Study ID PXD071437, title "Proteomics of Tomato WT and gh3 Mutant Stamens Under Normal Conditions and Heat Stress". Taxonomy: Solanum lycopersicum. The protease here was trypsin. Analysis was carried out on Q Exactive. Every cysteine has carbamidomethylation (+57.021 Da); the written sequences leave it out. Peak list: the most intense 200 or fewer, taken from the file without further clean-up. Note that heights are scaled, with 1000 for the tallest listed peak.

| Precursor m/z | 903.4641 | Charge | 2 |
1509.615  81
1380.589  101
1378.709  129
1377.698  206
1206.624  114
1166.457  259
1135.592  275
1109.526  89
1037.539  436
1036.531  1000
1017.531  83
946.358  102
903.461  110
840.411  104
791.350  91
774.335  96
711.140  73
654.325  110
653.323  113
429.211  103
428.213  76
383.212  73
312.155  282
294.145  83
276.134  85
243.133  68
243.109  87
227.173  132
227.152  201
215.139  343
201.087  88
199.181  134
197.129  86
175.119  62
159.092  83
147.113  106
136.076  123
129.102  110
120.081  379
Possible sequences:
  EISVGNAVPVWYNMVK | fairly high, 90%
Chemical formula: C83H128N20O23S; Theoretical neutral mass: 1804.9182 Da; Bond coverage: 7 of 15; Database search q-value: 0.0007; Neutral mass: 1804.914 Da
Assigned peaks:
| m/z | ion |
|---|---|
| 129.102 | y1-H2O |
| 136.076 | Y immonium |
| 147.113 | y1 |
| 159.092 | W immonium |
| 197.129 | int(VP) |
| 215.139 | a2 |
| 243.109 | int(GNA) |
| 243.133 | b2 |
| 312.155 | b3-H2O |
| 653.323 | b7-H2O |
| 791.350 | int(PVWYNM) |
| 840.411 | y6 |
| 903.461 | precursor(2+) |
| 1036.531 | y8 |
| 1037.539 | y8 isotope |
| 1135.592 | y9 |
| 1206.624 | y10 |
| 1377.698 | y12 |
| 1378.709 | y12 isotope |